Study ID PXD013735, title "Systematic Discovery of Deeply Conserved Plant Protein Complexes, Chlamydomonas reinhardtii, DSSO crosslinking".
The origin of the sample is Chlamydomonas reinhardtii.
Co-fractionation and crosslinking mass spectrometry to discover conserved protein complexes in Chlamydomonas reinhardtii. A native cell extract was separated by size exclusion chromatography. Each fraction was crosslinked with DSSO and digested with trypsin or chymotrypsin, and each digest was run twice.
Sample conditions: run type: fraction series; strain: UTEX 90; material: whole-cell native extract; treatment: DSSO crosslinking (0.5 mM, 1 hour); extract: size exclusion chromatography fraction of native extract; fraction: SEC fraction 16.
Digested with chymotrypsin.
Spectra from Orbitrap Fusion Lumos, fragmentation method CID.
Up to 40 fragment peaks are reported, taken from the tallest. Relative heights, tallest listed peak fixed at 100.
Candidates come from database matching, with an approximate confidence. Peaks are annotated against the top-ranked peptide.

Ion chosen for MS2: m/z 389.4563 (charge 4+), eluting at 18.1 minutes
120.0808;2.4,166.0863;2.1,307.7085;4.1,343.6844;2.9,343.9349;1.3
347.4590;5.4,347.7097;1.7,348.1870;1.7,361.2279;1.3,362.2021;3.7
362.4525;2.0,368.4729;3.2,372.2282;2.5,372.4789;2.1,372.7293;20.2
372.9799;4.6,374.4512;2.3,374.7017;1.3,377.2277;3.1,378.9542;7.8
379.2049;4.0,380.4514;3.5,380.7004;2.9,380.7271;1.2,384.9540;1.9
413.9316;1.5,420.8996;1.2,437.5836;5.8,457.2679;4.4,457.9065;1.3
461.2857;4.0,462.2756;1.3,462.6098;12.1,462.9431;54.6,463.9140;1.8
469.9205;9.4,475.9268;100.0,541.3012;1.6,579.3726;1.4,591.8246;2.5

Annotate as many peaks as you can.
120.08: F immonium, 166.09: y1, 384.95: p-H2O 4+, 437.58: y10 3+, 461.29: y7 2+, 463.91: b11 3+, 475.93: y11 3+, 541.30: y8 2+, 591.82: y9 2+

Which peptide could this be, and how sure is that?
[Acetyl]-SDKTC[Carbamidomethyl]TIRTRKF
Match confidence: firm
Alternative assignments: none close

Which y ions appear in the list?
y1, y7, y8, y9, y10 and y11.

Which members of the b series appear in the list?
b11.

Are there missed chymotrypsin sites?
No, none.